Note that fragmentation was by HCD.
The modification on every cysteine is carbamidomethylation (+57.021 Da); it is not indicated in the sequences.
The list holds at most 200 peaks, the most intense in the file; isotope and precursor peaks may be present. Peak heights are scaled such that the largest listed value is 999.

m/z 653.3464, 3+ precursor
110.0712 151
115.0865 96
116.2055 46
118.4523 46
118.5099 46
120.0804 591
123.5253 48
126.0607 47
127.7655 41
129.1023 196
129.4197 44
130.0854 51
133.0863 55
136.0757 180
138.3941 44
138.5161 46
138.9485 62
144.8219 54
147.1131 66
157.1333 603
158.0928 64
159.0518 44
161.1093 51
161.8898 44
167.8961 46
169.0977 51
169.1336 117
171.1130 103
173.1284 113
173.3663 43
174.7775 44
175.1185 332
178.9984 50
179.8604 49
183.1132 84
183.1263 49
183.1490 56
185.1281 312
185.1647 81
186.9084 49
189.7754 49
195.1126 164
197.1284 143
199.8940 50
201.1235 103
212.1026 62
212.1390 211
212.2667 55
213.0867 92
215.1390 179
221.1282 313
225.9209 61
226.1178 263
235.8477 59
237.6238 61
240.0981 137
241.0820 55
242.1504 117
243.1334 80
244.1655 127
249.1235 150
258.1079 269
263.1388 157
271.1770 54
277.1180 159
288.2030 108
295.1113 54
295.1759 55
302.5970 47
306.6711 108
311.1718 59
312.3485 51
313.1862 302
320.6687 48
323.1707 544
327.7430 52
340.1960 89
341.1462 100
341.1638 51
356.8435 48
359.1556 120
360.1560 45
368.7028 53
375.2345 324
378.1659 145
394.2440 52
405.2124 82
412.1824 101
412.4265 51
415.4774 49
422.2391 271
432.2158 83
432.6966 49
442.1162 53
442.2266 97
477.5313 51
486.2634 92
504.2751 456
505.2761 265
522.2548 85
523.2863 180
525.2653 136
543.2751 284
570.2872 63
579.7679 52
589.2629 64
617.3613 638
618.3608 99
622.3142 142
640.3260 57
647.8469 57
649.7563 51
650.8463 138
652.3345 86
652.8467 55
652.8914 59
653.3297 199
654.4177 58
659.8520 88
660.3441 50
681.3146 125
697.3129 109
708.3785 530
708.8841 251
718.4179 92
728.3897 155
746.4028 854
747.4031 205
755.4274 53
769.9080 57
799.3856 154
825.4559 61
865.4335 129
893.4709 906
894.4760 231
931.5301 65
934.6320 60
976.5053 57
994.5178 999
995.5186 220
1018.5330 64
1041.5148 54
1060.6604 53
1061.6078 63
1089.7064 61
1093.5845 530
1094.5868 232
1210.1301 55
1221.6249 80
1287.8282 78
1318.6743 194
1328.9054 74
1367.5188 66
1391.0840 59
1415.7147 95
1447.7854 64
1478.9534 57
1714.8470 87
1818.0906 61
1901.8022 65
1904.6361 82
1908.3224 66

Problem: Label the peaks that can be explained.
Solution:
  175.12 y1
  288.20 y2
  375.23 y3
  504.28 y4
  617.36 y5
  746.40 y6
  893.47 y7
  994.52 y8
  1093.58 y9
  659.85 y11 2+
  708.38 y12 2+
  185.13 b2
  313.19 b3
  442.23 b4
  543.28 b5
  640.33 b6
  865.43 b8
  158.09 y1-NH3
  271.18 y2-NH3
  486.26 y4-H2O
  728.39 y6-H2O
  976.51 y8-H2O
  650.85 y11-H2O 2+
  295.18 b3-H2O
  525.27 b5-H2O
  622.31 b6-H2O
  157.13 a2
  173.13 int VT-CO
  183.11 int VT-H2O
  195.11 int PP
  201.12 int VT
  215.14 int EL-CO
  221.13 int TF-CO
  226.12 int PQ
  240.10 int QE-H2O
  242.15 int LQ
  243.13 int EL
  249.12 int TF
  258.11 int QE
  277.12 int FE
  323.17 int PPQ
  341.15 int QET-H2O
  359.16 int QET
  360.16 int TFE-H2O
  378.17 int TFE
  422.24 int PPQV
  523.29 int PPQVT
  120.08 Imm-F
  505.28 y4 iso1
  618.36 y5 iso1
  708.88 y12 2+ iso1
  747.40 y6 iso1
  894.48 y7 iso1
  995.52 y8 iso1
  1094.59 y9 iso1

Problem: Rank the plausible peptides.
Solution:
* ALQETPPQVTFELESLR (99%)

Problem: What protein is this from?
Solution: Capping protein, Arp2/3 and myosin-I linker protein 2 (CARMIL2, Q6F5E8), residues 76 to 92.

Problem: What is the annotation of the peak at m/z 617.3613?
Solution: m/z 617.3613: y5, the last 5 residues (LESLR), charge 1+.

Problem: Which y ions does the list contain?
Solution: y1, y2, y3, y4, y5, y6, y7, y8, y9, y11 and y12.

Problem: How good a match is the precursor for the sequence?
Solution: Error +0.9 ppm vs. calculated m/z 653.3458.